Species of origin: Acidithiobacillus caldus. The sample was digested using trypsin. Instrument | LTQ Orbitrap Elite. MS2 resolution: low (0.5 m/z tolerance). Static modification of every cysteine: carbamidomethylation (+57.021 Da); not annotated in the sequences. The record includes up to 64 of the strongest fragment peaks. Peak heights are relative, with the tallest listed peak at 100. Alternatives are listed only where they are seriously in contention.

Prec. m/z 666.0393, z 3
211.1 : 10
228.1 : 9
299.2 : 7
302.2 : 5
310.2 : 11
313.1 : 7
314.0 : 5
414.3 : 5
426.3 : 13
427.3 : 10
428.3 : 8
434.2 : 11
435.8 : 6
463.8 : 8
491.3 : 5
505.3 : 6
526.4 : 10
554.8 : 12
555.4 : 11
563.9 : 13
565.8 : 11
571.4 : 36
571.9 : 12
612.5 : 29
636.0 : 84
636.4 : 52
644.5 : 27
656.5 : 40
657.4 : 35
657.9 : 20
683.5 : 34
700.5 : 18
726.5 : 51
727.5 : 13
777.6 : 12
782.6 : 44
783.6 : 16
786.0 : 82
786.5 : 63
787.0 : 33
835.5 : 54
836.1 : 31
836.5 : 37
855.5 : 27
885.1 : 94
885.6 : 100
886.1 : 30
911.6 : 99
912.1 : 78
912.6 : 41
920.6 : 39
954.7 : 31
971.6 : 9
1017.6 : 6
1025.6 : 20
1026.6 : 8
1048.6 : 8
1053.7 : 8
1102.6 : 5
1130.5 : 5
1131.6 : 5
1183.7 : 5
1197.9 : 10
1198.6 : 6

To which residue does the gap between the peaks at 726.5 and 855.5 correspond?
Measured gap 129.0 versus residue mass 129.0: a match to glutamate (E).

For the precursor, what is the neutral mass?
1995.096 Da, where the mass equals 3 times (m/z − 1.00728).

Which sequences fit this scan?
ARVVGQDEAVTAVANAIRR, 99%

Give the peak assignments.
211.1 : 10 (b2-NH3)
228.1 : 9 (b2)
299.2 : 7 (a3)
302.2 : 5 (?)
310.2 : 11 (b3-NH3)
313.1 : 7 (y2-H2O)
314.0 : 5 (?)
414.3 : 5 (?)
426.3 : 13 (b4 or y3-H2O)
427.3 : 10 (?)
428.3 : 8 (?)
434.2 : 11 (?)
435.8 : 6 (y8++)
463.8 : 8 (b9++)
491.3 : 5 (?)
505.3 : 6 (?)
526.4 : 10 (?)
554.8 : 12 (b11-H2O++)
555.4 : 11 (?)
563.9 : 13 (b11++)
565.8 : 11 (?)
571.4 : 36 (y11++)
571.9 : 12 (?)
612.5 : 29 (y5-NH3)
636.0 : 84 (y12++)
636.4 : 52 (?)
644.5 : 27 (?)
656.5 : 40 (?)
657.4 : 35 (?)
657.9 : 20 (?)
683.5 : 34 (?)
700.5 : 18 (y6)
726.5 : 51 (b7)
727.5 : 13 (b7 isotope)
777.6 : 12 (?)
782.6 : 44 (?)
783.6 : 16 (?)
786.0 : 82 (y15++)
786.5 : 63 (?)
787.0 : 33 (?)
835.5 : 54 (y16++)
836.1 : 31 (?)
836.5 : 37 (?)
855.5 : 27 (b8)
885.1 : 94 (y17++)
885.6 : 100 (?)
886.1 : 30 (?)
911.6 : 99 (b18++)
912.1 : 78 (?)
912.6 : 41 (?)
920.6 : 39 (?)
954.7 : 31 (?)
971.6 : 9 (y9)
1017.6 : 6 (?)
1025.6 : 20 (b10)
1026.6 : 8 (b10 isotope)
1048.6 : 8 (?)
1053.7 : 8 (?)
1102.6 : 5 (?)
1130.5 : 5 (?)
1131.6 : 5 (?)
1183.7 : 5 (?)
1197.9 : 10 (b12)
1198.6 : 6 (?)

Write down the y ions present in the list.
y6, y8, y9, y11, y12, y15, y16 and y17.

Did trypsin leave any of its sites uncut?
Yes, 2: after R2 and R18.